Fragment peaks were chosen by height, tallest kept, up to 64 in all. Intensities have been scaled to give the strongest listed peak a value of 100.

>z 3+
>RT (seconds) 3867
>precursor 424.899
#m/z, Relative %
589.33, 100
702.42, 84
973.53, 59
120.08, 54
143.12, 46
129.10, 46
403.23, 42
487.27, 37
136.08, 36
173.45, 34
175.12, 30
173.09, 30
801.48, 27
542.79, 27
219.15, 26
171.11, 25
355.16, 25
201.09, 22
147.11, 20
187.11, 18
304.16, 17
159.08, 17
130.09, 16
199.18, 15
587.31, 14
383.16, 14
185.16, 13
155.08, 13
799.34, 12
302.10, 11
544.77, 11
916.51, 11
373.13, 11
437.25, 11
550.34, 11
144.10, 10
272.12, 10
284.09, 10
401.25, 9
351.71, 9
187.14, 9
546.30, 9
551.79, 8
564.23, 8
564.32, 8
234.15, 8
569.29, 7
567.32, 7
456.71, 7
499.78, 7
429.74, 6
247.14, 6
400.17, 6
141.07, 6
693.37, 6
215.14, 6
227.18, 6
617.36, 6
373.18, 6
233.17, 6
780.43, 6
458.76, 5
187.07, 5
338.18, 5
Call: VAEGDVIK[Carboxymethyl]VER
Assignment confidence: 0.75
Ion assignments:
589.33,y4
702.42,y5
973.53,y8
143.12,a2
403.23,y3
487.27,y8^2+
175.12,y1
173.09,int(AE-CO)
801.48,y6
542.79,y9-H2O^2+
171.11,b2
201.09,int(AE)
304.16,y2
159.08,int(EG-CO)
587.31,y10^2+
302.10,int(EGD)
916.51,y7
373.13,int(AEGD)
272.12,int(GDV)
284.09,int(EGD-H2O)
401.25,y6^2+
351.71,y5^2+
551.79,y9^2+
458.76,y7^2+
187.07,int(EG)

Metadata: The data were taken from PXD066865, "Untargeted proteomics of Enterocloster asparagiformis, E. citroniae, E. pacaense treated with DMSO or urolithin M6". The sample: material: cell lysate; treatment: vehicle (DMSO); time: 4 h. The peptides result from digestion with trypsin. Instrument | Orbitrap Fusion.